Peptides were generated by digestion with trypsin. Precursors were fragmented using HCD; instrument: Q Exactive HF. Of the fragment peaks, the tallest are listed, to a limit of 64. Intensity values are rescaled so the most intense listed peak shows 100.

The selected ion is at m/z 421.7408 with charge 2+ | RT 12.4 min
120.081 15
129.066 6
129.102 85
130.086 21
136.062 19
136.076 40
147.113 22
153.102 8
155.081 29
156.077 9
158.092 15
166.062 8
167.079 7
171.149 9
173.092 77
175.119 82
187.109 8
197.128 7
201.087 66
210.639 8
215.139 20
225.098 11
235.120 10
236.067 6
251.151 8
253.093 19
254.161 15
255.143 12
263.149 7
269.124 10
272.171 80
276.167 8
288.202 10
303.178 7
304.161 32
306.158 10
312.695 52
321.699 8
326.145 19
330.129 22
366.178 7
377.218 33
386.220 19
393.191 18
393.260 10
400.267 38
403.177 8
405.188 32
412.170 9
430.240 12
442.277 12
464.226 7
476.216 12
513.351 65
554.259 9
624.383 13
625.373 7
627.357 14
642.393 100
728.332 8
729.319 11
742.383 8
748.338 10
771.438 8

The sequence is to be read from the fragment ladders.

Precursor at m/z 421.7408 and 2+, hence neutral mass 841.467 Da.

y-ion ladder, read starting at the C-terminus, from H2O plus a proton (19.018):
y1 175.119: +156.101 = R
y2 272.171: +97.052 = P
y3 400.267: +128.096 = K
y4 513.351: +113.084 = L/I
y5 642.393: +129.042 = E
y6 771.438: +129.045 = E
Whole peptide (MH+) minus the last y ion: 71.04 = A

b series, read from the N-terminus, beginning at a proton (1.007):
b2 201.087: +200.080 = tentatively A + E, or C + P, order unknown
b3 330.129: +129.042 = E

AEELKPR, calculated mass 841.466 Da, is the peptide that was matched. The steps do not tell L from I, so the letters chosen there are not shown by the ladders.

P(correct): 99%
Assignments: y1-17 (158.092), a2 (173.092), y1 (175.119), b2 (201.087), y2-18 (254.161), y2-17 (255.143), y2 (272.171), y5-18(2+) (312.695), y5(2+) (321.699), b3 (330.129), y6-18(2+) (377.218), y6(2+) (386.220), y3 (400.267), y4 (513.351), y5-18 (624.383), y5 (642.393), y6 (771.438)